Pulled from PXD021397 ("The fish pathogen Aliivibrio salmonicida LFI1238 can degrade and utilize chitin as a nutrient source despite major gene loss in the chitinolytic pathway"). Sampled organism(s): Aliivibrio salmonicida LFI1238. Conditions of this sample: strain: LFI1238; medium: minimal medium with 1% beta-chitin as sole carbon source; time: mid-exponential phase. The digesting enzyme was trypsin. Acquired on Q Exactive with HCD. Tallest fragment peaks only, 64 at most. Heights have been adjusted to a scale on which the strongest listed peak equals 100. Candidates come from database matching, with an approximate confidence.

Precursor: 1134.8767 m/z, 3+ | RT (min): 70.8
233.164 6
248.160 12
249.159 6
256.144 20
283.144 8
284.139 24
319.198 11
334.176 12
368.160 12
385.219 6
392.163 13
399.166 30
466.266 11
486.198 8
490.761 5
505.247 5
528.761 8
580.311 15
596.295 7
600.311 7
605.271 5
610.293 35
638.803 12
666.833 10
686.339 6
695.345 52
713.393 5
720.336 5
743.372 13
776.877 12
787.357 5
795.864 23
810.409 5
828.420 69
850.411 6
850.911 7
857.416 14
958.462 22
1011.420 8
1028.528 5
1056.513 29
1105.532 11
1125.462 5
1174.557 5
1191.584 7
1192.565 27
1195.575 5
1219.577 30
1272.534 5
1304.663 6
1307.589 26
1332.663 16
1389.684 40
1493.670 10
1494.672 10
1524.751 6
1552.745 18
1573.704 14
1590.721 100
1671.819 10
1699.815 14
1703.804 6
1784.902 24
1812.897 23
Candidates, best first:
#1 SQLDRIDPMYLGYFIPWDSFTNYNFATK	high, 99%
Chemical formula: C160H224N36O45S
Theoretical neutral mass: 3401.6067 Da
Explained intensity: 92%
Bonds covered: 21 of 27
Protein match: Putative outer membrane protein (VSAL_I0165, B6EPC2)
Protein's organism: Aliivibrio salmonicida
Peak labels: y2 = 248.160, y3 = 319.198, y4 = 466.266, y5 = 580.311, y6 = 743.372, y7 = 857.416, y8 = 958.462, y9 = 1105.532, y10 = 1192.565, y11 = 1307.589, y12 = 1493.670, y13 = 1590.721, y13++ = 795.864, y14 = 1703.804, b5 = 600.311, b6 = 713.393, b7 = 828.420, b9 = 1056.513, b9++ = 528.761, b10 = 1219.577, b10++ = 610.293, b11 = 1332.663, b11++ = 666.833, b12 = 1389.684, b12++ = 695.345, b13 = 1552.745, b13++ = 776.877, b14 = 1699.815, b14++ = 850.411, b15 = 1812.897, y10-H2O = 1174.557, y13-NH3 = 1573.704, y13-NH3++ = 787.357, b7-H2O = 810.409, b12-H2O++ = 686.339, a10 = 1191.584, a11 = 1304.663, a13 = 1524.751, a14 = 1671.819, a15 = 1784.902, int. PW-CO = 256.144, int. PW = 284.139, int. YLG = 334.176, int. GYF = 368.160, int. LDR = 385.219, int. PMY = 392.163, int. PWD = 399.166, int. PWDS = 486.198, int. PMYL = 505.247, b14++ isotope = 850.911, y12 isotope = 1494.672